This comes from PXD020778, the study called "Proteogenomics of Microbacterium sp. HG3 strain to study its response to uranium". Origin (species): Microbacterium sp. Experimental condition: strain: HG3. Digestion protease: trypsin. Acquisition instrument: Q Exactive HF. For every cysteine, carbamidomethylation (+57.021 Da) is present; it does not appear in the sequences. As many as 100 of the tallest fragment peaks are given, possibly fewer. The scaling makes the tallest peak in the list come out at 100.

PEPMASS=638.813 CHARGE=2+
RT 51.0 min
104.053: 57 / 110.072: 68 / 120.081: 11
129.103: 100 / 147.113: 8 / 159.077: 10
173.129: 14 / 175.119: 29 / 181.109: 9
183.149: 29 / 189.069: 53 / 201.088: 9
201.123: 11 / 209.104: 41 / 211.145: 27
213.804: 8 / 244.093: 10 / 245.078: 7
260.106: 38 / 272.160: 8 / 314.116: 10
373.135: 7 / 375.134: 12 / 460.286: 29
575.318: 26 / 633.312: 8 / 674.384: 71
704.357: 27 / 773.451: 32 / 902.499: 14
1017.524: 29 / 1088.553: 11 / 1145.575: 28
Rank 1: MGADEVVDVSVR
Est. probability: 0.99
Molecular formula: C52H89N15O20S; Monoisotopic mass: 1275.6129 Da; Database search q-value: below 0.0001; Measured neutral mass: 1275.611 Da; Stretches of unproven order: V9-V11
Assigned peaks:
104.053 immonium M
175.119 y1+
189.069 b2+
244.093 internal GAD
245.078 internal DE
260.106 b3+
373.135 internal GADE
375.134 b4+
460.286 y4+
575.318 y5+
674.384 y6+
773.451 y7+
902.499 y8+
1017.524 y9+
1088.553 y10+
1145.575 y11+